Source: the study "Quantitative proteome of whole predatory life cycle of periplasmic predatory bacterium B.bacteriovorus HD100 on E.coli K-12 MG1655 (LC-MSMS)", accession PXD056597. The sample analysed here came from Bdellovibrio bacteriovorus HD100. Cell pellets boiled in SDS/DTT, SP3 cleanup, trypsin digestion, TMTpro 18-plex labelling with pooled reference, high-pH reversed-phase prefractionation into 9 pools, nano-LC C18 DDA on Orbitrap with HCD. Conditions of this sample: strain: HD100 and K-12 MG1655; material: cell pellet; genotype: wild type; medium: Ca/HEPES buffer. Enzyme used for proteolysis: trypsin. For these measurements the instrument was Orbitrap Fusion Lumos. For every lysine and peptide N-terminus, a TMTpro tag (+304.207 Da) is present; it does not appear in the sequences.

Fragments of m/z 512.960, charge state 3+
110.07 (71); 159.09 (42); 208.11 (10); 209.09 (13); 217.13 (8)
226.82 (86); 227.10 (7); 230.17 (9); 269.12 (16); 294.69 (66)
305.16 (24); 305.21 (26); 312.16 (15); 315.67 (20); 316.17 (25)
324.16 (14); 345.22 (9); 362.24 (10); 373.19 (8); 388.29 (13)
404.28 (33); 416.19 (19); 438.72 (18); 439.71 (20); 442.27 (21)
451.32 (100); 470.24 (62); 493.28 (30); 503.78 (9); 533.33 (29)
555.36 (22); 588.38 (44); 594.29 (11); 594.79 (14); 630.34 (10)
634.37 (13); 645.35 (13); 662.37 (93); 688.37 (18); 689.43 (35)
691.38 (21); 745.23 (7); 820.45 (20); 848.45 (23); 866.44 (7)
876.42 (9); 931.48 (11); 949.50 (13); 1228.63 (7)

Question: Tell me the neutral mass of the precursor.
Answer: That works out to 1535.858 Da: (m/z − 1.00728) × 3.

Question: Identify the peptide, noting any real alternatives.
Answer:
* VEEWTHK, 99%

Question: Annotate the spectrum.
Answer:
y(1)	451.32
y(2)	588.38
y(2)++	294.69
y(3)	689.43
y(3)++	345.22
b(1)	404.28
b(2)	533.33
b(3)	662.37
b(4)	848.45
b(5)	949.50
b(5)-H2O	931.48
a(3)	634.37
a(4)	820.45
H immonium	110.07
W immonium	159.09
intact tag	305.21

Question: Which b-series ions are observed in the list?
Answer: b1, b2, b3, b4 and b5.

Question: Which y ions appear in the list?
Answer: y1, y2 and y3.